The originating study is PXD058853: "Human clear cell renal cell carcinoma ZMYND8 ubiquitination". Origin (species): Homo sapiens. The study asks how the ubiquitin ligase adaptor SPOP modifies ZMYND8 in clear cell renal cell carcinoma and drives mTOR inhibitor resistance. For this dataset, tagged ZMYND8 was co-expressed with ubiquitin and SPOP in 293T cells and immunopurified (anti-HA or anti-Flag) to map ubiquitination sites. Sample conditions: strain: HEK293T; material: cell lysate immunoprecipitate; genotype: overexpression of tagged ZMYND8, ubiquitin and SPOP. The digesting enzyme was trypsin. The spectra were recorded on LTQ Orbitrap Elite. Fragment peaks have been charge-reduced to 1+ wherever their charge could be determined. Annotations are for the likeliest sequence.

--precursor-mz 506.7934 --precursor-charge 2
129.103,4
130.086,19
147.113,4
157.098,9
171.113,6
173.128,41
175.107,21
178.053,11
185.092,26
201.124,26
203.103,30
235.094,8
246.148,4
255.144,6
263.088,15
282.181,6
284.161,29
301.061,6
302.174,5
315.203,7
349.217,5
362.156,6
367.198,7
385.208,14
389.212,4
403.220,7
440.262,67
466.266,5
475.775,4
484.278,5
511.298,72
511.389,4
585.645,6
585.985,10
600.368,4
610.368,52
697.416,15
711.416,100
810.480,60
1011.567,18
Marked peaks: {"171.113": "int VA", "173.128": "int TV-CO", "175.107": "a2", "185.092": "b2-H2O", "201.124": "int TV", "203.103": "b2", "255.144": "y2-NH3", "284.161": "b3-H2O", "302.174": "b3", "385.208": "b4-H2O", "403.220": "b4", "440.262": "y4", "484.278": "b5-H2O", "511.298": "y5", "610.368": "y6", "711.416": "y7", "810.480": "y8"}
Likeliest peptide: TTVTVAPAPR - 0.99
Mods: none; Formula: C44H77N13O14; Theoretical neutral mass: 1011.5713 Da; Matched intensity: 76%; Cleavages seen: 5 of 9; Protein match: Protein PRRC2A (PRRC2A, P48634); Location: 1291-1300; Observed mass: 1011.572 Da; Cleavage: one end was not made by the enzyme